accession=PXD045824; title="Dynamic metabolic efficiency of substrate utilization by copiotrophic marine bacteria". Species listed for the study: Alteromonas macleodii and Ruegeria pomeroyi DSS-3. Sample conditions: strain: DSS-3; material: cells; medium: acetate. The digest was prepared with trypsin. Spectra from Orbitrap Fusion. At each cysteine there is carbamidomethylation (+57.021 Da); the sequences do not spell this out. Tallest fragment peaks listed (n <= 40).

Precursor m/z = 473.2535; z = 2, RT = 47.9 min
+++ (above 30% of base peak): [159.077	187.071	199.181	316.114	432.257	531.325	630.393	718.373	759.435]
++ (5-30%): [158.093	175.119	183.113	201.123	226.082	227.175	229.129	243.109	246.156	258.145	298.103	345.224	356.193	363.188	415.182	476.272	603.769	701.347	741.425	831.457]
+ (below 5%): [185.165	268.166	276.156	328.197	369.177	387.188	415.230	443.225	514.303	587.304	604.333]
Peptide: GEEVVSVAR [99%]
Modified residues: none | Chemical formula: C39H68N12O15 | Intensity explained: 68% | Bonds covered: 7 of 8 | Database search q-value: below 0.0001 | Source protein: DNA gyrase subunit A (gyrA, Q5LRS4) | Precursor neutral mass: 944.492 Da | Residues the ladder does not order: G1-E2
Fragment assignments: 158.093 [y1-NH3], 159.077 [a2], 175.119 [y1], 187.071 [b2], 229.129 [y2-NH3], 246.156 [y2], 258.145 [int SVA], 298.103 [b3-H2O], 316.114 [b3], 328.197 [y3-NH3], 345.224 [y3], 387.188 [a4], 415.182 [b4], 415.230 [y4-NH3], 432.257 [y4], 514.303 [y5-NH3], 531.325 [y5], 630.393 [y6], 741.425 [y7-H2O], 759.435 [y7]
Looks chimeric with: IINQLSEK (2+), giving 227.175 [b2], 276.156 [y2], 363.188 [y3], 476.272 [y4], 604.333 [y5], 718.373 [y6], 831.457 [y7]